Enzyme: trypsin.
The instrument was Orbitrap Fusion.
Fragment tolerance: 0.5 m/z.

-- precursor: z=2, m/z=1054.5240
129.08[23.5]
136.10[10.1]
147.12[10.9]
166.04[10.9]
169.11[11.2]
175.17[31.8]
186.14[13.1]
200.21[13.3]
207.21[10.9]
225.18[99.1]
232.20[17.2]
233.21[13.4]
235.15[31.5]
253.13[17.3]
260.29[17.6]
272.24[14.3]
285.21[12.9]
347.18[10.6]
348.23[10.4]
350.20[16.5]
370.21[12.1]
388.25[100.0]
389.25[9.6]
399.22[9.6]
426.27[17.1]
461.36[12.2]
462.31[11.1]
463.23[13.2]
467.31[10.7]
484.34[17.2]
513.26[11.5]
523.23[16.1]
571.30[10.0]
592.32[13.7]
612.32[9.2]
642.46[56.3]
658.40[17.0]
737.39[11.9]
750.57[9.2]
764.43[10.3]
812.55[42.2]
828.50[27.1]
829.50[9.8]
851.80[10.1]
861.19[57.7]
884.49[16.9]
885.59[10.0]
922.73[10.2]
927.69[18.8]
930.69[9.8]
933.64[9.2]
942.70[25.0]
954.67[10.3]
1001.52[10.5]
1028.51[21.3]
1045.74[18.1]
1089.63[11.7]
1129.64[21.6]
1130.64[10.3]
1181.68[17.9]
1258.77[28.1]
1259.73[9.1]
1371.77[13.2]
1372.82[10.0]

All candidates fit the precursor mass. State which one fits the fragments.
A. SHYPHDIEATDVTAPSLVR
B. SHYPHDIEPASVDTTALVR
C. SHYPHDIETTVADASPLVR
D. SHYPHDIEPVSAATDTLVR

SHYPHDIETTVADASPLVR, labeled C. The counts of b and y ions that match are 12 for A, 10 for B, 17 for C and 12 for D.

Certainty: 99%
Peak identities: Y immonium 136.10 | y1 175.17 | b2-18 207.21 | b2 225.18 | b3-18 370.21 | b3 388.25 | b3 13C 389.25 | b4-18 467.31 | y4 484.34 | y5 571.30 | y6 642.46 | b6 737.39 | y15(2+) 812.55 | y8 828.50 | y8 13C 829.50 | y16(2+) 861.19 | y9 927.69 | y17(2+) 942.70 | y10 1028.51 | p-18(2+) 1045.74 | y11 1129.64 | y11 13C 1130.64 | b10 1181.68 | y12 1258.77 | y12 13C 1259.73 | y13 1371.77 | y13 13C 1372.82